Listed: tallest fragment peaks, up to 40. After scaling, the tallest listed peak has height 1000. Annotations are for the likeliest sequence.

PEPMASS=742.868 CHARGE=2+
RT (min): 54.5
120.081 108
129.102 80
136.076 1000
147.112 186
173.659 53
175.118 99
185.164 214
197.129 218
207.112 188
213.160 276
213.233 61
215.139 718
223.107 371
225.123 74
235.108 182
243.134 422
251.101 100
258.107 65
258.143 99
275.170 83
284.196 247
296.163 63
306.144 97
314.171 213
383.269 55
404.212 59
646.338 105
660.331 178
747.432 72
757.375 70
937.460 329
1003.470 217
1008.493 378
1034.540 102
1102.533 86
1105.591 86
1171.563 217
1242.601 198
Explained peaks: 129.102 (y1-H2O), 136.076 (immonium Y), 147.112 (y1), 207.112 (internal AY-CO), 215.139 (a2), 225.123 (b2-H2O), 235.108 (internal AY), 243.134 (b2), 258.107 (internal EQ), 258.143 (y2-NH3), 275.170 (y2), 296.163 (b3-H2O), 306.144 (internal AYA), 314.171 (b3), 404.212 (y3), 646.338 (y5), 757.375 (y6-NH3), 937.460 (y7), 1008.493 (y8), 1171.563 (y9), 1242.601 (y10)
Ranked matches:
* ELAYAYQLEEQK: 0.99
Formula: C67H101N15O23
Monoisotopic mass: 1483.7195 Da
Matched intensity: 65%
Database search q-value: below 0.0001
Observed mass: 1483.721 Da

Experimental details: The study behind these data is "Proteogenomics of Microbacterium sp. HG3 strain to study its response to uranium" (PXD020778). Sample source (organism): Microbacterium sp. Experimental condition: strain: HG3. Digest: trypsin. The instrument in this experiment was Q Exactive HF.